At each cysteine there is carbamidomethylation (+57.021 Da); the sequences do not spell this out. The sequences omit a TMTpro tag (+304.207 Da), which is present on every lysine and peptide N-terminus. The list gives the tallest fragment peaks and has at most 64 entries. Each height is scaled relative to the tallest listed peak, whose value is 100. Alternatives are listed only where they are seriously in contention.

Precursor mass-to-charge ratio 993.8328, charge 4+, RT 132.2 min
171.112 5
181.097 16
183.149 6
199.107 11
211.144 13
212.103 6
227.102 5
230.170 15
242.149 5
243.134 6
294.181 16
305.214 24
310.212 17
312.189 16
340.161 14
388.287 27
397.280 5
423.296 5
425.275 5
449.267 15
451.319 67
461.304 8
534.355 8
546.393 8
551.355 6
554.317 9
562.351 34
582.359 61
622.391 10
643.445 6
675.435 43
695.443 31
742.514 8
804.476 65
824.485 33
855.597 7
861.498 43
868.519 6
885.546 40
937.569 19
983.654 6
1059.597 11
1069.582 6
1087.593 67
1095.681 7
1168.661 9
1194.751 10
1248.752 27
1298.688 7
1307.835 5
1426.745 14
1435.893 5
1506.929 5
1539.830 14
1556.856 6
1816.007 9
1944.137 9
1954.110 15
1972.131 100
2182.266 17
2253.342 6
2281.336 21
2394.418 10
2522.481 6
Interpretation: GSILEGPEPNQLKPLVIQAMPTLIELMK, firm, 99%
Molecular formula: C162[13C]21H310N36[15N]6O49S2
Monoisotopic mass: 3971.3025 Da
Intensity explained: 89%
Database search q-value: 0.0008
From protein: Importin subunit beta-1 (Kpnb1, P70168)
Species: Mus musculus
Residues whose order the peaks leave open: G1-S2, P7-E8, P9-N10, P14-L15, A19-M20, P21-L23
Peak labels: 171.112 -> internal PT-CO | 181.097 -> internal PT-H2O | 183.149 -> internal PL-CO | 199.107 -> internal PT | 211.144 -> internal PL | 212.103 -> internal PN | 227.102 -> internal PE | 242.149 -> internal QL | 243.134 -> internal LE | 294.181 -> internal PTL-H2O | 305.214 -> cleaved tag | 310.212 -> internal PLV | 312.189 -> internal PTL | 340.161 -> internal PNQ | 423.296 -> internal PLVI | 425.275 -> internal PTLI | 449.267 -> b2 | 451.319 -> y1 | 534.355 -> a3 | 546.393 -> internal LK | 551.355 -> internal PLVIQ | 554.317 -> internal PTLIE | 562.351 -> b3 | 582.359 -> y2 | 622.391 -> internal PLVIQA | 643.445 -> internal LKP | 675.435 -> b4 | 695.443 -> y3 | 742.514 -> internal KPLV | 804.476 -> b5 | 824.485 -> y4 | 861.498 -> b6 | 885.546 -> internal PNQLK | 937.569 -> y5 | 1059.597 -> a8 | 1069.582 -> b8-H2O | 1087.593 -> b8 | 1248.752 -> y8 | 1298.688 -> b10 | 1426.745 -> b11 | 1539.830 -> b12 | 1944.137 -> a13 | 1954.110 -> b13-H2O | 1972.131 -> b13 | 2182.266 -> b15 | 2253.342 -> a16 | 2281.336 -> b16 | 2394.418 -> b17 | 2522.481 -> b18

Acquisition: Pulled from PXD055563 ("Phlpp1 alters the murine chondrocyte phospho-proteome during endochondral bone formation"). Species: Mus musculus. Conditions of this sample: material: chondrocytes; extract: total protein (unenriched); fraction: 09. The peptides come from proteins digested with trypsin. Measurements were performed with Orbitrap Fusion Lumos as the instrument.